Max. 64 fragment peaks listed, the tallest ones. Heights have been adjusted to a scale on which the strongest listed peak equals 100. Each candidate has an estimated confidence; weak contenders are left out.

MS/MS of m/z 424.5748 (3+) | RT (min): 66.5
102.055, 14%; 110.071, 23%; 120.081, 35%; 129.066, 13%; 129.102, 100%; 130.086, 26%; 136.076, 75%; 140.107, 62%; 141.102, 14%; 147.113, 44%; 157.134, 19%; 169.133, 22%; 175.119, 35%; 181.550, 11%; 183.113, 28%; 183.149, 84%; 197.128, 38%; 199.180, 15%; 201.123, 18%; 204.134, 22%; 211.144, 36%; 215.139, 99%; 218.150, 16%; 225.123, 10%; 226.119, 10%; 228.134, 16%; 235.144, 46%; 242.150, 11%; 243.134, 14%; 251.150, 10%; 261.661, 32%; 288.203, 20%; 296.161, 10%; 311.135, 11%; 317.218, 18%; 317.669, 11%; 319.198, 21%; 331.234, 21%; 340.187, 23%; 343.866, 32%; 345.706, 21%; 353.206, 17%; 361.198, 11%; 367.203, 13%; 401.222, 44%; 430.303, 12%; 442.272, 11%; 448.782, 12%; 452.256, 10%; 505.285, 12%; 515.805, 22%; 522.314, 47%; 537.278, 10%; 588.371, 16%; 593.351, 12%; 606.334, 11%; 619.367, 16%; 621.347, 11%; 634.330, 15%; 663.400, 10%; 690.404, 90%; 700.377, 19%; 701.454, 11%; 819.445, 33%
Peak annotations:
* 102.055 = a1
* 110.071 = imm. H
* 175.119 = y1
* 215.139 = a2
* 225.123 = b2-H2O
* 243.134 = b2
* 261.661 = y4++
* 288.203 = y2
* 340.187 = b3
* 343.866 = y9+++
* 345.706 = y6++
* 401.222 = y7-H2O++
* 505.285 = y4-NH3
* 522.314 = y4
* 593.351 = y5
* 690.404 = y6
* 819.445 = y7
Top hit: EIPIEPAPHLR (almost certain, 99%)
Elemental formula: C58H94N16O16; Matched intensity: 34%; Bond coverage: 8 of 10; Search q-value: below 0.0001; Taxon: Homo sapiens; Precursor neutral mass: 1270.703 Da; Order taken from the database: E1-I2, P8-H9

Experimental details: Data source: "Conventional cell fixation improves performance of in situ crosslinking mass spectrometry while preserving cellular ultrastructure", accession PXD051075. The study covers Escherichia coli and Homo sapiens. The sample: strain: A549; material: cells; treatment: 4% formaldehyde fixation; dose: 1 mM labeling reagent; time: 30 min labeling; medium: Ham's F-12K with 10% FBS. Digestion enzyme: trypsin. Peptides were fragmented with HCD and the spectra were recorded on Orbitrap Eclipse.